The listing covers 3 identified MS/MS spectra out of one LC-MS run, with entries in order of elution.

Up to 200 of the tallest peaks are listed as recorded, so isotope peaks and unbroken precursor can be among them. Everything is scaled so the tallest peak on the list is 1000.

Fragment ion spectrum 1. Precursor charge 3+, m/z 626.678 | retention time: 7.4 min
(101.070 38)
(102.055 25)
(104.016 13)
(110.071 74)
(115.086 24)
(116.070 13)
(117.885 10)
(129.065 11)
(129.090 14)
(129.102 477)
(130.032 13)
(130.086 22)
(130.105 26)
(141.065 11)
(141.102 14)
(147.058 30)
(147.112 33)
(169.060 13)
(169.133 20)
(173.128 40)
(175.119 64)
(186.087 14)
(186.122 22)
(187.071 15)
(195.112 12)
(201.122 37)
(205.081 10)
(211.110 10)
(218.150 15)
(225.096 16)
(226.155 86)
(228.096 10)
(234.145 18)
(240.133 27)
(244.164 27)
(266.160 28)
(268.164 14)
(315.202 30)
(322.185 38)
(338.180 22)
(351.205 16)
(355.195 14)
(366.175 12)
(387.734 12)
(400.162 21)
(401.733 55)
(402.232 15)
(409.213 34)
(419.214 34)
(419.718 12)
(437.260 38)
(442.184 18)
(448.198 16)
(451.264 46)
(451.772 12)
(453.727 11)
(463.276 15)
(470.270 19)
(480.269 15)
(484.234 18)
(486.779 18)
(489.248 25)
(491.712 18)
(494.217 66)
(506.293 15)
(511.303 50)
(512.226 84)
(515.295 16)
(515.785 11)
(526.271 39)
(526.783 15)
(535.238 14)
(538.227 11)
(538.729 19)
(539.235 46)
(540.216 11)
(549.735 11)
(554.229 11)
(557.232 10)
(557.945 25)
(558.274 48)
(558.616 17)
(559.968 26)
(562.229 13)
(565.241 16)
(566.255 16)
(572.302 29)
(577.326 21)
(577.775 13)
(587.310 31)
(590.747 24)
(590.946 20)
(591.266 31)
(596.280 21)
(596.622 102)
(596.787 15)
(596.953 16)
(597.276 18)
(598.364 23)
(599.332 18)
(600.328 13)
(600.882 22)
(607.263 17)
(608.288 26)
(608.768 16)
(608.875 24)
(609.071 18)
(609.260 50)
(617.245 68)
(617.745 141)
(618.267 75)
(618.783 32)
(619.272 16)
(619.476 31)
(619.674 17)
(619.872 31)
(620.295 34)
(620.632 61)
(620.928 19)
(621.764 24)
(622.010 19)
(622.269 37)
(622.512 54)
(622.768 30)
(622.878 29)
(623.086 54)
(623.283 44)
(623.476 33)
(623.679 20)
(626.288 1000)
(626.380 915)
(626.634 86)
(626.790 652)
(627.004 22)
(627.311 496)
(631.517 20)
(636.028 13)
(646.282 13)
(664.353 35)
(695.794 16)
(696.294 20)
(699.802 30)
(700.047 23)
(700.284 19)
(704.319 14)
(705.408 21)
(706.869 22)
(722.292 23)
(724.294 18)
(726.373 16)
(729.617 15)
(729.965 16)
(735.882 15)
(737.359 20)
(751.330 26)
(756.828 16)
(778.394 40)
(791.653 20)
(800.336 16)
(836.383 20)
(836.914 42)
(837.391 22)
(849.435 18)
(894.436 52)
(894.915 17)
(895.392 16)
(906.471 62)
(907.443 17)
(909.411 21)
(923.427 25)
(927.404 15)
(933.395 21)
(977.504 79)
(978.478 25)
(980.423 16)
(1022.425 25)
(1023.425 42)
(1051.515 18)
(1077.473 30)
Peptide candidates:
#1 TVHKPAAPVAGANSASSGKK [very high]
Calculated monoisotopic mass: 1877.0119 Da | Backbone bonds with an ion: 13 of 19 | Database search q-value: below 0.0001 | Species: Akkermansia muciniphila | Measured neutral mass: 1877.012 Da
Ions assigned:
  110.071 immonium H
  129.102 y1-H2O
  130.086 y1-NH3
  130.105 y1-H2O+i
  147.112 y1
  173.128 a2
  201.122 b2
  315.202 y3-NH3
  338.180 b3
  401.733 b8(2+)
  402.232 b8(2+)+i
  451.264 b9(2+)
  453.727 y10(2+)
  486.779 b10(2+)
  489.248 y11(2+)
  506.293 y5
  515.295 b11(2+)
  559.968 y18(3+)
  577.326 y6
  587.310 y13(2+)
  599.332 b13-NH3(2+)
  664.353 y7
  705.408 b7
  706.869 y16(2+)
  778.394 y8
  849.435 y9
  906.471 y10
  977.504 y11

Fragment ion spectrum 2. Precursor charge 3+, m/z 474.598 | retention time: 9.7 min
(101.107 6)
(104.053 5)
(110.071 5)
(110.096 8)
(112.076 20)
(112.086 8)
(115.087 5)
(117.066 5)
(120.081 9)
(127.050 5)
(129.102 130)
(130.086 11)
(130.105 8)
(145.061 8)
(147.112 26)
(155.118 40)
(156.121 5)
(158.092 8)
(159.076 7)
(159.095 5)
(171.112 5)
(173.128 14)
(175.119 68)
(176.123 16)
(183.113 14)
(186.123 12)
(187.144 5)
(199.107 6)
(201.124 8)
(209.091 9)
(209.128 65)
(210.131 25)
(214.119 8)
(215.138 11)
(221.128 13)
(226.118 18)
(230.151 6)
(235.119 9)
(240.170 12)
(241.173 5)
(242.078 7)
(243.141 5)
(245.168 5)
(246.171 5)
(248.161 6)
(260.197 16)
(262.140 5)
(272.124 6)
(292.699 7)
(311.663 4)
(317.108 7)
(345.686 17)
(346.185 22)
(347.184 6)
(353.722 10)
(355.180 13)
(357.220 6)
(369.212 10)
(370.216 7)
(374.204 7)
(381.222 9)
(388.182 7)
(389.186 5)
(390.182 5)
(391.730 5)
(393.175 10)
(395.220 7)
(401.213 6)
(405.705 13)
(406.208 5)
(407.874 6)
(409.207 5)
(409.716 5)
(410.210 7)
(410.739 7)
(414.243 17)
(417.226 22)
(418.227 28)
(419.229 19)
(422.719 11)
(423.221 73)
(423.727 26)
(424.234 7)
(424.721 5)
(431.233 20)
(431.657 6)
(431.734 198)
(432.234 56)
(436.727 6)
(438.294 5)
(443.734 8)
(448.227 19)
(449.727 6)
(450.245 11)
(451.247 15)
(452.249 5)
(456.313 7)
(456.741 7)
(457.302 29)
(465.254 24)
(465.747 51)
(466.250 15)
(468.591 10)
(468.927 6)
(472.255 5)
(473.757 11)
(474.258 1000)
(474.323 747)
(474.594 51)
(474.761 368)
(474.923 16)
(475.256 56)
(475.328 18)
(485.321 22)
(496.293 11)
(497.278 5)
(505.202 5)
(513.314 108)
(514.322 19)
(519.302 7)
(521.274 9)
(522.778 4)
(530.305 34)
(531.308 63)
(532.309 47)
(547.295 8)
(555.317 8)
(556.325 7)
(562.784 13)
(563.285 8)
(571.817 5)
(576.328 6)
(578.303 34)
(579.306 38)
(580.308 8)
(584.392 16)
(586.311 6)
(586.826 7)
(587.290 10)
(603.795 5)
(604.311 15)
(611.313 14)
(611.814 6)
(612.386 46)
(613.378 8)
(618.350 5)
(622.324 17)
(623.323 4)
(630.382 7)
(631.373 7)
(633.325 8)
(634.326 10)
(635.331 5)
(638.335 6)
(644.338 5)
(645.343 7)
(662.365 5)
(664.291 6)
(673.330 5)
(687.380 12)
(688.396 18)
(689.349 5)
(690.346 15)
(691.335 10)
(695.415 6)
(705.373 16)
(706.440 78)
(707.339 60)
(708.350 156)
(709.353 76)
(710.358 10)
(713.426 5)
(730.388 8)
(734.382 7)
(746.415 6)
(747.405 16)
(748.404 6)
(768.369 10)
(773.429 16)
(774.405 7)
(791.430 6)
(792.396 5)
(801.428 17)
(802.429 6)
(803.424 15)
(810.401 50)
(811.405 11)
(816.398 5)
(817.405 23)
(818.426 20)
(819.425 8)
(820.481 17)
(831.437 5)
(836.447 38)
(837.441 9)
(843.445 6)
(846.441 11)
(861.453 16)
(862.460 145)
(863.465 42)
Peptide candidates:
#1 TRVGVVTSTKMDK [high]
Calculated monoisotopic mass: 1420.7708 Da | Backbone bonds with an ion: 10 of 12 | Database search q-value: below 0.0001 | Species: Akkermansia muciniphila | Measured neutral mass: 1420.772 Da
Ions assigned:
  101.107 immonium K
  104.053 immonium M
  112.086 immonium R-NH3
  129.102 y1-H2O
  130.086 y1-NH3
  130.105 y1-H2O+i
  147.112 y1
  262.140 y2
  311.663 y5(2+)
  355.180 y6(2+)
  357.220 b3
  391.730 b8-H2O(2+)
  393.175 y3
  405.705 y7(2+)
  406.208 y7(2+)+i
  414.243 b4
  468.591 precursor-H2O(3+)
  468.927 precursor-H2O(3+)+i
  474.594 precursor(3+)
  485.321 a5
  496.293 b5-NH3
  513.314 b5
  514.322 b5+i
  521.274 y4
  571.817 b11-H2O(2+)
  604.311 y5-H2O
  612.386 b6
  622.324 y5
  623.323 y5+i
  638.335 b12(2+)
  691.335 y6-H2O
  695.415 b7-H2O
  713.426 b7
  792.396 y7-H2O
  810.401 y7
  811.405 y7+i

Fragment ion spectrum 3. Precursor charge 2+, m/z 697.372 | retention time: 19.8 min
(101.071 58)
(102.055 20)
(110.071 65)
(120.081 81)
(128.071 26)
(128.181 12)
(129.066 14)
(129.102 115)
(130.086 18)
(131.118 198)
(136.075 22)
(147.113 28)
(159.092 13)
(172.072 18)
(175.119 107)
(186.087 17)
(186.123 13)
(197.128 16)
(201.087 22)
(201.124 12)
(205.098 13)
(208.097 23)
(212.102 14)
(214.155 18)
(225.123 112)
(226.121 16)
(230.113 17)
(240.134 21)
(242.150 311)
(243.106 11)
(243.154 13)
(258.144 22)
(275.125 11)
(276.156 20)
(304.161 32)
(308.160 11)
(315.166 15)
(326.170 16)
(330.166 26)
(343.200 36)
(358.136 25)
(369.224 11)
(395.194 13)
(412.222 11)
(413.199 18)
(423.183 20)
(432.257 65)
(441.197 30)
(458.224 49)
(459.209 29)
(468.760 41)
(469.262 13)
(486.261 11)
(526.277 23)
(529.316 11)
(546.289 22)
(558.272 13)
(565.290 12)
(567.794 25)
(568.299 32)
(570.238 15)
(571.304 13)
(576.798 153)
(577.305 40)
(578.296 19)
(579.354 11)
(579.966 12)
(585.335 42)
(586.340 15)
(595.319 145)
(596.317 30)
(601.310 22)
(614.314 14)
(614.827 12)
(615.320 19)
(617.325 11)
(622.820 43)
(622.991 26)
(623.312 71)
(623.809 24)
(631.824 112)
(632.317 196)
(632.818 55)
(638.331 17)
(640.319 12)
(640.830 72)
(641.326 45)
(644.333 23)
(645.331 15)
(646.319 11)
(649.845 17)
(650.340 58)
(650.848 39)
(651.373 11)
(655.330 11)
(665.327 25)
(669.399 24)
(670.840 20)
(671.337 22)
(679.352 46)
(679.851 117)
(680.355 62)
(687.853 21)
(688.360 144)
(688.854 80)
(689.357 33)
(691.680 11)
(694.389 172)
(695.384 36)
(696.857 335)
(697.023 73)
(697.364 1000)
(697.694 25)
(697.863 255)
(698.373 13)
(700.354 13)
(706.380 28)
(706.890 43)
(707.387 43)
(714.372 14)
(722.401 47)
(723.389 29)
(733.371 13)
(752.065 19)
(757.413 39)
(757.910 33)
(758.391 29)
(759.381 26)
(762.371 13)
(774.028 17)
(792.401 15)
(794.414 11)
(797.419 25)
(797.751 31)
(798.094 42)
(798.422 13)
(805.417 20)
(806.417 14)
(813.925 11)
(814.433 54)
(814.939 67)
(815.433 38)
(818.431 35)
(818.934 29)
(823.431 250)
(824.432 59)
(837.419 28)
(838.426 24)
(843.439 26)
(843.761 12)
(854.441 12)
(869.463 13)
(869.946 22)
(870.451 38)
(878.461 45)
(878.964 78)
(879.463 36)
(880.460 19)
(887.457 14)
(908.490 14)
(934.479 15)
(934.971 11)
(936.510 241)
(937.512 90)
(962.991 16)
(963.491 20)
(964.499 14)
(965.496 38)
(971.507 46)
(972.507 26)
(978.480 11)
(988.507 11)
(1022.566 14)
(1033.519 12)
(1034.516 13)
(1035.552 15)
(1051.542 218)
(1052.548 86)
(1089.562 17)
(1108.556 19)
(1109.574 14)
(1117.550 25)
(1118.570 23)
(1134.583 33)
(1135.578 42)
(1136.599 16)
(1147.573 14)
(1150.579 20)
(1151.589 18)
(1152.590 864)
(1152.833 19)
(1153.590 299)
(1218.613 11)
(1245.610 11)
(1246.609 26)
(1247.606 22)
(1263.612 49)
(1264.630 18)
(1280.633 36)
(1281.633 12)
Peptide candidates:
#1 LQTDLEVYKER [very high]
Calculated monoisotopic mass: 1392.7249 Da | Backbone bonds with an ion: 10 of 10 | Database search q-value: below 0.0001 | Species: Akkermansia muciniphila | Measured neutral mass: 1392.729 Da
Ions assigned:
  101.071 immonium Q
  102.055 immonium E
  136.075 immonium Y
  175.119 y1
  212.102 internal-QT-H2O
  214.155 a2
  225.123 b2-NH3
  230.113 internal-QT
  240.134 internal-KE-H2O
  242.150 b2
  243.154 b2+i
  258.144 internal-KE
  304.161 y2
  326.170 b3-NH3
  330.166 internal-TDL
  343.200 b3
  412.222 y6(2+)
  432.257 y3
  441.197 b4-NH3
  458.224 b4
  459.209 internal-TDLE
  468.760 y7(2+)
  469.262 y7(2+)+i
  526.277 y8(2+)
  567.794 y9-H2O(2+)
  568.299 y9-H2O(2+)+i
  571.304 b5
  576.798 y9(2+)
  577.305 y4-H2O
  578.296 y4-NH3
  595.319 y4
  601.310 b10-H2O(2+)
  631.824 y10-H2O(2+)
  632.317 y10-NH3(2+)
  632.818 y10-NH3(2+)+i
  640.830 y10(2+)
  641.326 y10(2+)+i
  688.360 precursor-H2O(2+)
  688.854 precursor-NH3(2+)
  689.357 precursor-NH3(2+)+i
  694.389 y5
  700.354 b6
  805.417 y6-H2O
  806.417 y6-H2O+i
  823.431 y6
  824.432 y6+i
  936.510 y7
  937.512 y7+i
  1034.516 y8-NH3
  1051.542 y8
  1052.548 y8+i
  1134.583 y9-H2O
  1135.578 y9-H2O+i
  1152.590 y9
  1153.590 y9+i
  1263.612 y10-NH3

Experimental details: This one is from Akkermansia muciniphila ATCC BAA-835. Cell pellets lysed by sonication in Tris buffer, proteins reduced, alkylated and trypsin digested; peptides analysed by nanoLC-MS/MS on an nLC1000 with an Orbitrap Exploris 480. The sample: strain: MucT (ATCC BAA-835); material: cells; medium: basal medium; treatment: vehicle control; time: 21 h. Proteolysis was carried out with trypsin. Instrument and fragmentation method: Orbitrap Exploris 480, HCD.